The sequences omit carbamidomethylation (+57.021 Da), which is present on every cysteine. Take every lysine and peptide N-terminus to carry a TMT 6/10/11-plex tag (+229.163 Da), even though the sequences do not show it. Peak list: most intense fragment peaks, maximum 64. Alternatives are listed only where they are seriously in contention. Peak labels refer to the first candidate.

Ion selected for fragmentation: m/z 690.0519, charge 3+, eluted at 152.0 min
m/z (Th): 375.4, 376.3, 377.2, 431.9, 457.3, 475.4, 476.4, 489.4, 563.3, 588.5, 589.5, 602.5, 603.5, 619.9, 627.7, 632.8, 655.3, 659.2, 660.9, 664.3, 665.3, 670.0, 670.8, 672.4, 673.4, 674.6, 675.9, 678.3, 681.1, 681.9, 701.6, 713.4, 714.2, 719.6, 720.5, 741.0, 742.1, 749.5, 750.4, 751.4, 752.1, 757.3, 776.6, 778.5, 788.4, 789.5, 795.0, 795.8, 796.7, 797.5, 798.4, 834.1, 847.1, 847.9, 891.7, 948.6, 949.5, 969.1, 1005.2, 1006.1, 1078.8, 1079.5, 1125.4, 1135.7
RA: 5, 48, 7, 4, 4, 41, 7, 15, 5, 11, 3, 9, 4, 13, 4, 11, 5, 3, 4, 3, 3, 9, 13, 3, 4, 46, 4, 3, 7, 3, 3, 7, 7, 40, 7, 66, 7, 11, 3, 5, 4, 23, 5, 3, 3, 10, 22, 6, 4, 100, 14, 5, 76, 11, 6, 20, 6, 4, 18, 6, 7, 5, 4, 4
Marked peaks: 376.3 is y1; 377.2 is y1 isotope; 457.3 is y2-H2O; 475.4 is y2; 476.4 is y2 isotope; 563.3 is b7++; 588.5 is y3; 589.5 is y3 isotope; 602.5 is y8-H2O++; 619.9 is b8++; 701.6 is y4; 741.0 is b10++; 797.5 is b11++; 847.1 is b12++; 1125.4 is b7
Putative peptide: WSEQSDYLELLVK (confidence 0.99)
Error: +2.2 ppm
Matched intensity: 48%
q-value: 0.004
Protein: Leukocyte-associated immunoglobulin-like receptor 1 (LAIR1, Q6GTX8)
Organism: Homo sapiens
Precursor neutral mass: 2067.134 Da
Order not shown by the fragments: W1-Y7

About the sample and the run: Sample organism: Homo sapiens. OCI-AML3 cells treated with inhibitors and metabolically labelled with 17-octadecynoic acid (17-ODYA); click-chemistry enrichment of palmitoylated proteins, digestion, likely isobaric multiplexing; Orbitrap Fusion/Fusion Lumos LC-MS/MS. Sample details: strain: OCI-AML3; material: cells. The digest was prepared with trypsin. Which fragmentation method? CID. Expect fragment mass errors of up to 0.5 m/z.